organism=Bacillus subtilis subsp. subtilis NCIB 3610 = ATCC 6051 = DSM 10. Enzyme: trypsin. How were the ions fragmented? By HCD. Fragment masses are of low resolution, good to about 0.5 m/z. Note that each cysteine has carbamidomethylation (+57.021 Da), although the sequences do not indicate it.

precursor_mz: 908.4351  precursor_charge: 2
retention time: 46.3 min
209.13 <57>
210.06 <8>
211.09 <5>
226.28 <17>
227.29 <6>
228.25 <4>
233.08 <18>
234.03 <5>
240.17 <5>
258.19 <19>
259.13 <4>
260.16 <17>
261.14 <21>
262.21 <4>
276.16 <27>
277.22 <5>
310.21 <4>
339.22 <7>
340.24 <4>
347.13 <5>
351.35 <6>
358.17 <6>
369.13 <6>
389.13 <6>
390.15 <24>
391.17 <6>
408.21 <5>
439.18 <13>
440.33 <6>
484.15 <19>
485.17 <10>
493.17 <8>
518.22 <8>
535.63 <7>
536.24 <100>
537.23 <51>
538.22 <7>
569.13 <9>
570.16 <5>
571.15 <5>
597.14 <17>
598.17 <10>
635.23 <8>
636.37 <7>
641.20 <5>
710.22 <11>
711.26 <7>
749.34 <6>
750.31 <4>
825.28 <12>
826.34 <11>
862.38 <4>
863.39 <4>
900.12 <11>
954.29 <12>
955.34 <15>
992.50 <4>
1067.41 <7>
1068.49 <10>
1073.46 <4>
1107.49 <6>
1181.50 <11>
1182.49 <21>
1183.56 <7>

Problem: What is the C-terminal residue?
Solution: Lysine, symbol K.

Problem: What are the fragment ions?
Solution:
276.16	y2 +EK
439.18	y3 +Y
536.24	y4 +P
635.23	y5 +V
749.34	y6 +N
862.38	y7 +L
209.13	b2 +HA
369.13	b3 +C
484.15	b4 +D
597.14	b5 +I
710.22	b6 +L
825.28	b7 +D
954.29	b8 +E
1067.41	b9 +L
1181.50	b10 +N
258.19	y2-H2O
518.22	y4-H2O
569.13	a5

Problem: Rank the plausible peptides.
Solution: HACDILDELNVPYEK
Estimated probability: 99%
Other possibilities: none in contention

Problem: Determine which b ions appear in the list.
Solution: b2, b3, b4, b5, b6, b7, b8, b9 and b10.

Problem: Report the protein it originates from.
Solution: N5-carboxyaminoimidazole ribonucleotide mutase (purE, P12044), residues 20 to 34.

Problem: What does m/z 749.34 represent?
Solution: Ion y6 is the peak at m/z 749.34: the last 6 residues (NVPYEK), charge 1+.

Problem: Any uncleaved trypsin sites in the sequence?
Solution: No site was missed.